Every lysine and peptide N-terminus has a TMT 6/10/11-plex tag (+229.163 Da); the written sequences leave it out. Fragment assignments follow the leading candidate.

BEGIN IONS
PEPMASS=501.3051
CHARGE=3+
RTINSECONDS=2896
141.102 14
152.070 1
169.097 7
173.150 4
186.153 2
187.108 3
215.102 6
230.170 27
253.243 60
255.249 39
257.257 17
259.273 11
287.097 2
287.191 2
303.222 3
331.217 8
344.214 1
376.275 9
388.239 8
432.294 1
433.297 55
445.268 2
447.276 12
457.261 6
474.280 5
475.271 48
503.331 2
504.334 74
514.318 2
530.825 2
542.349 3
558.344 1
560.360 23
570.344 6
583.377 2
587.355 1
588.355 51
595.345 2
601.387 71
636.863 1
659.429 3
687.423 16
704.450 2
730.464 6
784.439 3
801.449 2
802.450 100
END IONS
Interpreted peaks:
- b6, 802.45
- y3, 504.33
- y4, 601.39
- y2, 433.30
- b4, 588.36
- b3, 475.27
- cleaved tag, 230.17
- a4, 560.36
- b5, 687.42
- int PA-CO, 141.10
- a3, 447.28
- y1, 376.28
- b1, 331.22
- b2, 388.24
- int PA, 169.10
- b3-H2O, 457.26
- b4-H2O, 570.34
- int VD, 215.10
- int VD-CO, 187.11
- b6-H2O, 784.44
- a1, 303.22
- a5, 659.43
- y4-H2O, 583.38
- y8(2+), 514.32
Shortlist:
- TGSIVDVPAGK: near certain
Monoisotopic mass: 1500.8917 Da
Mass error: +1.2 ppm
Matched intensity: 77%
Observed mass: 1500.893 Da
Order taken from the database: none

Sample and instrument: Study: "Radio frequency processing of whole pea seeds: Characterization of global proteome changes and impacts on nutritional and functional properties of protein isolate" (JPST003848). Organism(s): Lathyrus oleraceus subsp. oleraceus. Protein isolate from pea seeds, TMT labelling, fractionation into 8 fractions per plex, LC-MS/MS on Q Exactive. The digest was prepared with trypsin. Measurements were performed with Q Exactive as the instrument.